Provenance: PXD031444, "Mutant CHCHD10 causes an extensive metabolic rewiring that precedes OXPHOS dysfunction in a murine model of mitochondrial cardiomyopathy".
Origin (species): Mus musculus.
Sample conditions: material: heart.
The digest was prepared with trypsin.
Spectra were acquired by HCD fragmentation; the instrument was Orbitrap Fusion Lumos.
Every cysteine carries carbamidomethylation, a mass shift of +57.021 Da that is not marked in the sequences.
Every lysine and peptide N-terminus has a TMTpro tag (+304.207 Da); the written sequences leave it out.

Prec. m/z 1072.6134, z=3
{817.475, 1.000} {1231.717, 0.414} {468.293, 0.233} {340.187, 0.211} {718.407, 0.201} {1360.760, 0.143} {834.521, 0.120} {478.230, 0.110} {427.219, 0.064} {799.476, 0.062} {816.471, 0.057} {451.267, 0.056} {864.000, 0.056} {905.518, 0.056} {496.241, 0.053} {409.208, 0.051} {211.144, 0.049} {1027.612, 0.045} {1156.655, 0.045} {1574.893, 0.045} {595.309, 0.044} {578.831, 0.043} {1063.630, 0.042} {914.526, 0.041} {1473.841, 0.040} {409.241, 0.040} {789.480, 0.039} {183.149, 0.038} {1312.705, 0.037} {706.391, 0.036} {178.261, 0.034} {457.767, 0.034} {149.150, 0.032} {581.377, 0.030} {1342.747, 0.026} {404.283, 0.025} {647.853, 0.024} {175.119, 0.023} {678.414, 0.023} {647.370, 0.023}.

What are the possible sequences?
VEGGAVPLESSVLVTIEPAGTAPGVIPPVR (confidence 0.99)

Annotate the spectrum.
  175.119 y1
  183.149 internal PL-CO
  211.144 internal PL
  340.187 internal PLE
  404.283 b1
  427.219 internal PLES
  451.267 y4-NH3
  468.293 y4
  581.377 y5
  647.370 b4
  718.407 b5
  789.480 a6
  817.475 b6
  834.521 y8
  914.526 b7
  1027.612 b8
  1063.630 y11
  1156.655 b9
  1231.717 y13
  1312.705 b11-H2O
  1342.747 y14-H2O
  1360.760 y14
  1473.841 y15
  1574.893 y16